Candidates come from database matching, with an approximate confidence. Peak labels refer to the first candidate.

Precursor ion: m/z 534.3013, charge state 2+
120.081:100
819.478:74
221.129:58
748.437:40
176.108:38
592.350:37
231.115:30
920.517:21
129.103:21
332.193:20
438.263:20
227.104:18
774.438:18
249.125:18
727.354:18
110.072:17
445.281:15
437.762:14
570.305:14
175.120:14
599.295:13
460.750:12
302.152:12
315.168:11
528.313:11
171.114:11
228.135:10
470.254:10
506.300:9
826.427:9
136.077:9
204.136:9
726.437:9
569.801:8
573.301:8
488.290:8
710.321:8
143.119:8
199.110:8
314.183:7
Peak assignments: {"imm(F)": 120.081, "y1-H2O": 129.103, "y2": 204.136, "a2": 221.129, "internal-AGV": 228.135, "b2-H2O": 231.115, "b2": 249.125, "b3-H2O": 302.152, "y3-H2O": 314.183, "y3-NH3": 315.168, "y3": 332.193, "y4": 445.281, "internal-VFLQ": 488.290, "y5": 592.350, "y7": 748.437, "y8": 819.478, "y9": 920.517}
Putative peptide: FTAGVFLQGK
ID confidence: 0.99
Other candidates: none found
Modifications: none | Molecular formula: C51H78N12O13 | Calculated monoisotopic mass: 1066.5811 Da | Precursor error: +6.5 ppm | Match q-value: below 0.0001 | From protein: Ribonuclease 3 (rnc, A0A8S0VY80) | Protein positions: 213-222 | Neutral mass: 1066.588 Da | Residues whose order the peaks leave open: G4-V5, G9-K10

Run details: Organism(s): Acididesulfobacillus acetoxydans. Proteolysis was carried out with trypsin. The spectra come from Orbitrap Exploris 480, and fragmentation was by HCD.